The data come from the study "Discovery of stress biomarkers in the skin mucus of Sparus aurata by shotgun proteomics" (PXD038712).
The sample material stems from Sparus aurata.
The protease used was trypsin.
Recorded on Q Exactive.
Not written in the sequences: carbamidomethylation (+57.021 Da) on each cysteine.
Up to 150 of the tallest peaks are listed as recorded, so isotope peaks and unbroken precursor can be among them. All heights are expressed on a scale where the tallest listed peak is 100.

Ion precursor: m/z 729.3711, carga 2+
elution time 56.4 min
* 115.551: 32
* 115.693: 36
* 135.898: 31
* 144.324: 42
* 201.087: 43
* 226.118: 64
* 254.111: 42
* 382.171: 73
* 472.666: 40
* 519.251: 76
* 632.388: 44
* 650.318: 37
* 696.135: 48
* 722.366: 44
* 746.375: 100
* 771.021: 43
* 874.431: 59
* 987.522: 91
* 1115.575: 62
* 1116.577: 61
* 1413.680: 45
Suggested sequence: EAAAGALQNITAGDR (prob. 90%)
Modified residues: none
Molecular formula: C59H100N20O23
Mass error: +0.4 ppm
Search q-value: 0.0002
Source protein: Plakophilin 3a (PKP3, A0A671U3G5)
Stretches of unproven order: E1-A2, G5-A6, N9-I10, T11-R15
Assignments:
746.375 y7
987.522 y9
519.251 y5
382.171 b5-H2O
1115.575 y11
1116.577 y11 isotope
874.431 y8
201.087 b2
254.111 b3-H2O